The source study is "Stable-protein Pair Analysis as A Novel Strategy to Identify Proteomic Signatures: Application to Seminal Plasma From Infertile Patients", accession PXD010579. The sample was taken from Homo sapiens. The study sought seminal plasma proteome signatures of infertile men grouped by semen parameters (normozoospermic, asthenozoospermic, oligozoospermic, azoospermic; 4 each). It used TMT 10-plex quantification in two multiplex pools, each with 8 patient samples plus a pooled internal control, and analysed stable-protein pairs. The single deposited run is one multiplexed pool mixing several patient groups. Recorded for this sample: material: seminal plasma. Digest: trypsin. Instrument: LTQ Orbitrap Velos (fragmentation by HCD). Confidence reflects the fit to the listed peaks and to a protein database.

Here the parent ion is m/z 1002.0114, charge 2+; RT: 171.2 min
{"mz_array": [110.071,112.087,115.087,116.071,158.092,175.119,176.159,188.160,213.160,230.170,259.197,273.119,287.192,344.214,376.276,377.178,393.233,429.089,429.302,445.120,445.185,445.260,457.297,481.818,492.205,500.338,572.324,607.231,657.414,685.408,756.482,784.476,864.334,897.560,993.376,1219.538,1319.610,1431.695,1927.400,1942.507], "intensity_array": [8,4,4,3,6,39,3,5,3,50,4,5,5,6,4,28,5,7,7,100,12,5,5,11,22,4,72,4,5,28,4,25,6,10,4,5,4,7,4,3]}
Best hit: (tmt)-GGLDIVIIEQEDDSDR - confident, 99%
Formula: C81[13C]4H140N21[15N]O33
Calculated mass: 2002.0058 Da
Intensity explained: 66%
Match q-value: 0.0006
Protein match: Semenogelin-1 (SEMG1, P04279)
Taxon: Homo sapiens
Precursor neutral mass: 2002.008 Da
Labelled peaks: b4 = 572.324 | cleaved tag = 230.170 | y1 = 175.119 | b5 = 685.408 | y3 = 377.178 | b6 = 784.476 | y4 = 492.205 | b7 = 897.560 | a3 = 429.302 | y12 = 1431.695 | y7 = 864.334 | b2 = 344.214 | y1-NH3 = 158.092 | y2-NH3 = 273.119 | b3 = 457.297 | y10 = 1219.538 | b1 = 287.192 | a5 = 657.414 | y5 = 607.231 | y8 = 993.376 | a6 = 756.482 | a1 = 259.197 | imm(R-NH3) = 112.087 | internal IV = 213.160